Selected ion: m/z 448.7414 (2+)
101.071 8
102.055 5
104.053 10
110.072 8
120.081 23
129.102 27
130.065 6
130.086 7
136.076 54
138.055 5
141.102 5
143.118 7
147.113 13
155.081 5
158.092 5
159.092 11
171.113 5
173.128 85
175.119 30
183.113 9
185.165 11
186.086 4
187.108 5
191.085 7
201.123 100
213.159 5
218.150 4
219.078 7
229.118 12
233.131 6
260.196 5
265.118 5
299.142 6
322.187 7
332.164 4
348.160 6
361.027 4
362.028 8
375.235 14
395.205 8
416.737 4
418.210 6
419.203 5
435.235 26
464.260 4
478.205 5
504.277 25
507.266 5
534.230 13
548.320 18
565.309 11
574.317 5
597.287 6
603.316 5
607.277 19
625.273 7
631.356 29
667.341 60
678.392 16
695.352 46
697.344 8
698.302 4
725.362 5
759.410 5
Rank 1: M[Oxidation]ALTFAAR - 0.65; alternatively TVM[Oxidation]LPYR with an M+1 precursor - 0.10
Another sequence also explains some of the peaks.
What each peak is (best match): y1+ +R (175.119), y4+ +FAA (464.260), y5+ +T (565.309), y6+ +L (678.392), b2+ +M[Oxidation]A (219.078), b3+ +L (332.164), y1-NH3+ (158.092), b2-CH4SO+ (155.081), a2+ (191.085), precursor-CH4SO++ (416.737), imm. M (104.053), imm. F (120.081)

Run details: Cleavage enzyme: trypsin. Mass spectrometer Orbitrap Exploris 480, fragmentation HCD.